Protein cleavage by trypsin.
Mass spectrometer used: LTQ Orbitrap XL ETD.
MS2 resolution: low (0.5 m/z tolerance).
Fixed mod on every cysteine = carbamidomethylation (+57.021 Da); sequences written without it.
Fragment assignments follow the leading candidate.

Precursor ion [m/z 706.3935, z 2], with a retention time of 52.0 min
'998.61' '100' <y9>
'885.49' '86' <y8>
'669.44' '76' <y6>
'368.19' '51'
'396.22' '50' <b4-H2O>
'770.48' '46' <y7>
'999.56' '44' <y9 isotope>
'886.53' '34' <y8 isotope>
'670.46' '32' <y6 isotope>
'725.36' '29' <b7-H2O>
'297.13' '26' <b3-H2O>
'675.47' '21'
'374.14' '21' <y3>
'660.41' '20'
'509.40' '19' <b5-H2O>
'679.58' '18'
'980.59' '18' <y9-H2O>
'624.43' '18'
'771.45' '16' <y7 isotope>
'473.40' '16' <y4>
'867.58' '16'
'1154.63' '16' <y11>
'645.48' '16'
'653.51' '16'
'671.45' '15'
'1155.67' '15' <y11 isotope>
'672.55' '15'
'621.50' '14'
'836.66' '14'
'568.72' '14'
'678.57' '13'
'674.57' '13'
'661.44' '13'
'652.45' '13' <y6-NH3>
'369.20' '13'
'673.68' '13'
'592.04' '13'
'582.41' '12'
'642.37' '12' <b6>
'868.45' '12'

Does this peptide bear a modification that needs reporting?
Modifications to report: none.

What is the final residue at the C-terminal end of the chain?
Lysine [K].

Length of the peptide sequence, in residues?
It contains 13 residues.

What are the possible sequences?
{"EQGVLDTPVVNIK": "very high"}

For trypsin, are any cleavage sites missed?
No missed sites.

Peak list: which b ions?
b6.

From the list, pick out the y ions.
y3, y4, y6, y7, y8, y9 and y11.

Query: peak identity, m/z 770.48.
That peak, m/z 770.48, is y7: the last 7 residues (TPVVNIK), charge 1+.